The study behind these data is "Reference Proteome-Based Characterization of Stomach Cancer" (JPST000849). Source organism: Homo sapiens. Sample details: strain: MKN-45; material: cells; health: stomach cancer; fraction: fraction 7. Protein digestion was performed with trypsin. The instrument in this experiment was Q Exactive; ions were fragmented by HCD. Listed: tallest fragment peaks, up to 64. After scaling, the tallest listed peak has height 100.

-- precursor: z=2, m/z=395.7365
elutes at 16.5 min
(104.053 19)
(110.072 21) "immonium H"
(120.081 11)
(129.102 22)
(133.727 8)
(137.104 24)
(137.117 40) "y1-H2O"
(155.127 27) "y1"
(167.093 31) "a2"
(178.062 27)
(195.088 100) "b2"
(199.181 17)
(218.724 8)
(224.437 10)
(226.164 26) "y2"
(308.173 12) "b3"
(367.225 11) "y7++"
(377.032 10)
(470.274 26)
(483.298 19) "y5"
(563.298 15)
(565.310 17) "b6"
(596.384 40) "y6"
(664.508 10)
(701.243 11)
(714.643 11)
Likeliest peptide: GHLSGLAK(+8.01) (very strong)
Modifications: a heavy SILAC label on K8
Formula: C28[13C]6H59N9[15N]2O10
Mass error: -0.5 ppm
Backbone bonds with an ion: 5 of 7
From protein: Plectin (PLEC, Q15149)
Location: 916-923
Organism: Homo sapiens